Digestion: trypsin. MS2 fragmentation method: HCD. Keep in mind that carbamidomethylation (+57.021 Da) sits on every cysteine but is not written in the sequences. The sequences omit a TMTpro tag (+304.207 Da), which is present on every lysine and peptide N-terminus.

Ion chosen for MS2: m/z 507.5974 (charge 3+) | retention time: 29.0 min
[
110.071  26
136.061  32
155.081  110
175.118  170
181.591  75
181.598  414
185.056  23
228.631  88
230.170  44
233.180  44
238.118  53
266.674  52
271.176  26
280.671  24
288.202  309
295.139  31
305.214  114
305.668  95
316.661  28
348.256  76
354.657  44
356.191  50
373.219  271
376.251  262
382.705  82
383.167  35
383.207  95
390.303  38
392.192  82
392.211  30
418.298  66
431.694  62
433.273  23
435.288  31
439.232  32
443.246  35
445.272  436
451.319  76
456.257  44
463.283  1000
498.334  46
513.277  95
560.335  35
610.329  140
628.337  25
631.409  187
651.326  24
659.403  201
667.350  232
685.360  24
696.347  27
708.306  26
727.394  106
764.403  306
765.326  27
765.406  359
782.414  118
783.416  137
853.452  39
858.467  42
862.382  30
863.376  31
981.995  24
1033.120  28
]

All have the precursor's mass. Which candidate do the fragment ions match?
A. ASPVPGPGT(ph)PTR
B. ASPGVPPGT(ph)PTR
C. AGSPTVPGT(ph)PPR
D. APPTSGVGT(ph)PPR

The peptide is ASPVPGPGT(ph)PTR (A). Counting the matched b and y ions gives 12 for A, 7 for B, 3 for C and 2 for D.

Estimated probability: 0.99
Identified fragments: 175.12 y1, 373.22 y3, 708.31 y6, 354.66 y6(2+), 765.33 y7, 383.17 y7(2+), 862.38 y8, 431.69 y8(2+), 376.25 b1, 463.28 b2, 560.34 b3, 659.40 b4, 356.19 y3-NH3, 456.26 y4-H3PO4, 228.63 y4-H3PO4(2+), 513.28 y5-H3PO4, 610.33 y6-H3PO4, 305.67 y6-H3PO4(2+), 667.35 y7-H3PO4, 764.40 y8-H3PO4, 382.71 y8-H3PO4(2+), 445.27 b2-H2O, 348.26 a1, 435.29 a2, 631.41 a4, 155.08 PG internal, 305.21 tag ion